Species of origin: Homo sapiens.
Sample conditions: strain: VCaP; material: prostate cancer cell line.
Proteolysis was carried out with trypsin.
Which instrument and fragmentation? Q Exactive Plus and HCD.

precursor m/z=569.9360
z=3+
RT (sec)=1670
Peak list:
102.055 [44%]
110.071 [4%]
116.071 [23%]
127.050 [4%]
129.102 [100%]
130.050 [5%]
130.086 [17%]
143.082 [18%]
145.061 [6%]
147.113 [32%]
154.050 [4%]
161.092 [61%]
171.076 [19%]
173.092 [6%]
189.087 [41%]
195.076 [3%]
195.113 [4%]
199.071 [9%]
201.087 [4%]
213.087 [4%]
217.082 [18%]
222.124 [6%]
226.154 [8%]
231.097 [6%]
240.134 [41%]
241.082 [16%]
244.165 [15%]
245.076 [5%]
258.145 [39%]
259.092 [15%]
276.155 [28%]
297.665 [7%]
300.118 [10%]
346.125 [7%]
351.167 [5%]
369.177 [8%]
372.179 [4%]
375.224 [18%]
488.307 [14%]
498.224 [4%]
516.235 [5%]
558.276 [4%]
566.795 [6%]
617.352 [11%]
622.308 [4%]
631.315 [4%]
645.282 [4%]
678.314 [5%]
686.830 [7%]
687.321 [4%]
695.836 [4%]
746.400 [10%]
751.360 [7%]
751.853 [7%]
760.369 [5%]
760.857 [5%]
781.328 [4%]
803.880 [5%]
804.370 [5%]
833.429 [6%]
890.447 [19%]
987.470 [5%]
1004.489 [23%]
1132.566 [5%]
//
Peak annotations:
102.055	Imm-E
127.050	int GS-H2O
129.102	y1-H2O
130.086	y1-NH3
145.061	int GS
147.113	y1
161.092	a2
171.076	b2-H2O
189.087	b2
199.071	int SE-H2O
217.082	int SE
231.097	int EE-CO
241.082	int EE-H2O
258.145	y2-H2O
259.092	int EE
276.155	y2
300.118	b3-H2O
346.125	int SEE
372.179	int EEL
375.224	y3
488.307	y4
558.276	y10-NH3^2
566.795	y10^2
617.352	y5
622.308	y11-H2O^2
631.315	y11^2
686.830	y12-H2O^2
687.321	y12-NH3^2
695.836	y12^2
746.400	y6
751.360	y13-H2O^2
751.853	y13-NH3^2
760.369	y13^2
803.880	y14^2
833.429	y7
890.447	y8
987.470	y9-NH3
1004.489	y9
Sequences that fit: {"TSEEEKNGSEELVEK": 0.99}
Mods: none | Calculated mass: 1706.7847 Da | Mass error: +0.9 ppm | Share of listed intensity explained: 75% | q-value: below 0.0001